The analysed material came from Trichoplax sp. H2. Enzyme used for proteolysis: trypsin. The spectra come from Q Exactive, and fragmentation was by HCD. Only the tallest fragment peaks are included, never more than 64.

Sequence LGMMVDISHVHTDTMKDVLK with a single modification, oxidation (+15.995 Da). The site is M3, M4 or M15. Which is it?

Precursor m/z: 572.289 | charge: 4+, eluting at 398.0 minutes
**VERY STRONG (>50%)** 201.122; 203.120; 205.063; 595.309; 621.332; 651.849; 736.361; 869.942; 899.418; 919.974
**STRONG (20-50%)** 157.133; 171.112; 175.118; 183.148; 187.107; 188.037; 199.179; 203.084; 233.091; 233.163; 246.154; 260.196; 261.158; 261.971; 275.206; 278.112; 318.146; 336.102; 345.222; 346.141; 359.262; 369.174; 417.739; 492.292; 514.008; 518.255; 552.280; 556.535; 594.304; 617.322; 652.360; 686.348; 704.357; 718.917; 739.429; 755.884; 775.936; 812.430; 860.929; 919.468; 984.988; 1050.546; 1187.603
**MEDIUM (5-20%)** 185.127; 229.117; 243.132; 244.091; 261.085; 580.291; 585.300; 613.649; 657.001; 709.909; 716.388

Site assignment: M3 (LGM(ox)MVDISHVHTDTMKDVLK). M3 fits b3 at 318.146, y17^3 at 657.001 and y17^2 at 984.988; the alternative, M4, fails to. M3 fits y15^2 at 869.942, y16^2 at 919.468 and y17^2 at 984.988; the alternative, M15, fails to.

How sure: very likely, 90%
Alternatives: LGMM(ox)VDISHVHTDTMKDVLK (long shot, 10%)
Peak labels under the best match:
b2: 171.112
y2: 260.196
b3: 318.146
int GM(ox)M: 336.102
int MVD: 346.141
y3: 359.262
y7^2: 417.739
y15^3: 580.291
y10-H2O^2: 585.300
y10^2: 594.304
y17^3: 657.001
y6-NH3: 716.388
y13^2: 755.884
y14^2: 812.430
y15-H2O^2: 860.929
y15^2: 869.942
y16^2: 919.468
y16^2 M+1: 919.974
y17^2: 984.988
y9: 1050.546
y10: 1187.603